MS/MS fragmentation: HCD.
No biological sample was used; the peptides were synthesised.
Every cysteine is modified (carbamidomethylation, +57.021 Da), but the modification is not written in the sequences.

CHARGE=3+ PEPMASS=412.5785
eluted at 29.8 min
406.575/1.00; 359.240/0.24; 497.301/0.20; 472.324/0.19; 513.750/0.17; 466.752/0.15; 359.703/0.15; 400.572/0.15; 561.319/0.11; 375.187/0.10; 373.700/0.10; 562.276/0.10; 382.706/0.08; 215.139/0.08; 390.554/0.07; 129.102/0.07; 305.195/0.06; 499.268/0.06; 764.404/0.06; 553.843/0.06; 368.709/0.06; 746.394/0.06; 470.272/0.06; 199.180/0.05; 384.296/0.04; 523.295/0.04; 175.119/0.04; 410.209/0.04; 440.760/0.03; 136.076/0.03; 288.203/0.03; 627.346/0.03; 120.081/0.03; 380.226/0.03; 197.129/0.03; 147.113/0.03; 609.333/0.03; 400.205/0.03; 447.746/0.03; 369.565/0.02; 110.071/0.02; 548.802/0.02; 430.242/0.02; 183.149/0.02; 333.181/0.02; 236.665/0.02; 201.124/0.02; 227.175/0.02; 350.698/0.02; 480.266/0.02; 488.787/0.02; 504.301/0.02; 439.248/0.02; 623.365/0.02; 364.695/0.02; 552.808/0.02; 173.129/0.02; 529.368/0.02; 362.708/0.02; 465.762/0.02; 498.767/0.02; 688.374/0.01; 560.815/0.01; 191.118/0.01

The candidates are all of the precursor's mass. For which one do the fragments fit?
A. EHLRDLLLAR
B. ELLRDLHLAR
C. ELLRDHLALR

C

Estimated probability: 99%
Identified fragments: imm(H) 110.07, y1 175.12, int. LL-CO 199.18, a2 215.14, int. LL 227.18, y4++ 236.67, y2 288.20, y5++ 305.20, y3 359.24, y6++ 362.71, y9+++ 369.57, b6-H2O++ 373.70, b6++ 382.71, prec-H2O+++ 406.58, b7-H2O++ 430.24, b7++ 439.25, y7++ 440.76, b8-H2O++ 465.76, y4 472.32, y8-NH3++ 488.79, y8++ 497.30, y9++ 553.84, b5-H2O 609.33, b5 627.35, b6-H2O 746.39, b6 764.40